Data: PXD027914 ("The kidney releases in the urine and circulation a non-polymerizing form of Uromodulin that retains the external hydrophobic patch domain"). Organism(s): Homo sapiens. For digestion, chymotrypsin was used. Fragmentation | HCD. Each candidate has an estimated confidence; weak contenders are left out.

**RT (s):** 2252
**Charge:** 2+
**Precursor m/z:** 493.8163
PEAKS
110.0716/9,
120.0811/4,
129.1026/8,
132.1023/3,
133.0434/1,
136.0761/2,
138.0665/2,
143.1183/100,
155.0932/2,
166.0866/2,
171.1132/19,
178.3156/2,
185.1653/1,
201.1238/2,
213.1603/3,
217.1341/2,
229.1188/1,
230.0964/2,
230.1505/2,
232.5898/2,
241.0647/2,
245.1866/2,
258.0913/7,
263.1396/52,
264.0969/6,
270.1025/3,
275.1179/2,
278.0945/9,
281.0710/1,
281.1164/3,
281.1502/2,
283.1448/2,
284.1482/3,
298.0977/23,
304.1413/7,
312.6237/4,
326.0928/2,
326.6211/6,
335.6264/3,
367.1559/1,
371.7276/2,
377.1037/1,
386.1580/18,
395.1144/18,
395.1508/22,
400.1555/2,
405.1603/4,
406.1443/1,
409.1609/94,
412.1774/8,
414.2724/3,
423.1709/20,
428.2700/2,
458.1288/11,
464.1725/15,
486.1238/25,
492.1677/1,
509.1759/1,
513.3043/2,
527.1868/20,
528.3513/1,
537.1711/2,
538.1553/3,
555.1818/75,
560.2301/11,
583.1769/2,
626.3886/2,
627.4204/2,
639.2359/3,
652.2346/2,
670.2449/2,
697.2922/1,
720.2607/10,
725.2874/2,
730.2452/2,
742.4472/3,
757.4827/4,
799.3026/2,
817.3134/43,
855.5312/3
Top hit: TKGKIVDLL
Confidence in the match: 0.35
Interpreted peaks: 132.10 y1, 230.15 b2, 245.19 y2, 371.73 b7++, 428.27 b8++, 528.35 b5, 627.42 b6, 742.45 b7, 757.48 y7, 855.53 b8